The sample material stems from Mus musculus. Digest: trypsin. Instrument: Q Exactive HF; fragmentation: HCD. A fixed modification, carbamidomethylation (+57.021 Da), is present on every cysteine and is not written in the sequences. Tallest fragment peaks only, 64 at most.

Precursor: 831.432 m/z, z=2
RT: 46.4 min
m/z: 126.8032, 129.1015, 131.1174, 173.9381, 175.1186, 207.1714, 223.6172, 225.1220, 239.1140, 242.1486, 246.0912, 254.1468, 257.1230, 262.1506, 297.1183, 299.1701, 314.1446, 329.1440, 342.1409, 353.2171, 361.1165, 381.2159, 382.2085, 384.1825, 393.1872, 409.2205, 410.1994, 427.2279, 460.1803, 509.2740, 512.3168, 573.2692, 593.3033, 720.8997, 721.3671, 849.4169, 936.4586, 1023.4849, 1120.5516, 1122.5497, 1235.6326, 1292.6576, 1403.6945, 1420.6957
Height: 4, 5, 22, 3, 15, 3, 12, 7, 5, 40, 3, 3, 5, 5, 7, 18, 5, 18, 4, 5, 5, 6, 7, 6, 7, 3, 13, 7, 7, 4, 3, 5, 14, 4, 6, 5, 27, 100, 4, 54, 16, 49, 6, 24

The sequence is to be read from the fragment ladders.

Precursor at m/z 831.432 and 2+, hence neutral mass 1660.849 Da.

y series | from C-terminus | start H2O + H+ (19.018):
y1 175.1186: +156.1008 = R
y2 262.1506: +87.0320 = S
y3 393.1872: +131.0366 = M
y5 593.3033: +200.1161 = maybe L/I + S, or T + V; order not shown
y6 721.3671: +128.0638 = Q
y7 849.4169: +128.0498 = Q
y8 936.4586: +87.0417 = S
y9 1023.4849: +87.0263 = S
y10 1122.5497: +99.0648 = V
y11 1235.6326: +113.0829 = L/I
y12 1292.6576: +57.0250 = G
The gap from the last y ion to the whole peptide (MH+) is 369.20, which corresponds to a gap (residues unknown)

From the N-terminus, the b series, with one proton (1.007) as its origin:
b2 242.1486: +241.1413 = maybe L/I + Q; order not shown
b4 427.2279: +185.0793 = maybe A + N, or G + Q; order not shown

The complement of y 1292.6576 lies 128.06 from b 242.1486: Q

Sequence with mass gaps: [241.1413]QGLVSSQQ[200.1161]MSR. L stands for leucine or isoleucine, which have the same mass.

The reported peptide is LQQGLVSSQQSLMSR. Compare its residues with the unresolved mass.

- LQ: calculated 241.143, observed 241.1413
- SL: calculated 200.116, observed 200.1161
The whole peptide comes to 1660.857 Da, against 1660.849 measured.

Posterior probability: 99%
Fragment annotation: {"y1": 175.1186, "b2-NH3": 225.1220, "b2": 242.1486, "QQ internal": 257.1230, "y2": 262.1506, "QGL internal": 299.1701, "QQG internal": 314.1446, "y3": 393.1872, "b4-H2O": 409.2205, "b4-NH3": 410.1994, "b4": 427.2279, "y5": 593.3033, "y6": 721.3671, "y7": 849.4169, "y8": 936.4586, "y9": 1023.4849, "y10": 1122.5497, "y11": 1235.6326, "y12": 1292.6576, "y13-NH3": 1403.6945, "y13": 1420.6957}